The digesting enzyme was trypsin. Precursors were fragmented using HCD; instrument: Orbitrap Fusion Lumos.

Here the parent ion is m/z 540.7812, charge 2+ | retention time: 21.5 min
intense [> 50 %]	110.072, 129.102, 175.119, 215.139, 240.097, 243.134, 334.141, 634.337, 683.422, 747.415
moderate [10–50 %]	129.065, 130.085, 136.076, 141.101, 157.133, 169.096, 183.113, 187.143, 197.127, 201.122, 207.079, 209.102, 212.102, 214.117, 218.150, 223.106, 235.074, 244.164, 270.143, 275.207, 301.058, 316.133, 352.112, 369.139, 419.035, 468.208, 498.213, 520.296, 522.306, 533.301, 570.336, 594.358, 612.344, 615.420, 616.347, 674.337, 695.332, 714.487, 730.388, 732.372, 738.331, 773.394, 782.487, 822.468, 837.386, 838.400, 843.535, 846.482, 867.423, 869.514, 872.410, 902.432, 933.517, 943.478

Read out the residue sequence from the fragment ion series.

The neutral mass calculated from the precursor m/z 540.7812 and charge 2+ is 1079.548 Da.

Reading the y ions from the C-terminus, with water plus a proton (19.018) as the start:
y1 175.119: +156.101 = R
y ion 520.296: +345.177 = unidentified residues
y ion 634.337: +114.041 = N
y ion 747.415: +113.078 = L/I
y ion 846.482: +99.067 = V
y ion 933.517: +87.035 = S
Interval from the last y ion to the full peptide (MH+): 147.04 = M(+15.99)

b series read N-terminus first; origin at a proton (1.007):
b2 235.074: +234.067 = a gap consistent with C + M, or M(+15.99) + S
b3 334.141: +99.067 = V

What the steps support is M[Oxidation]SVLN{345.177}R; they leave the rest open. I and L are not distinguished.

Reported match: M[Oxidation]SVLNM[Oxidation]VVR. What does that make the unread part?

345.177: M[Oxidation]VV, 345.172 by calculation
Its calculated mass is 1079.547 Da, and the precursor gives 1079.548.

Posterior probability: 0.99
Interpreted peaks: y1 175.119, a2 207.079, b2 235.074, b3-CH4SO 270.143, b3-H2O 316.133, b3 334.141, y4 520.296, y5-CH4SO 570.336, y5 634.337, y6-CH4SO 683.422, y6-NH3 730.388, y6 747.415, y7-CH4SO 782.487, y7 846.482, y8-CH4SO 869.514, y8 933.517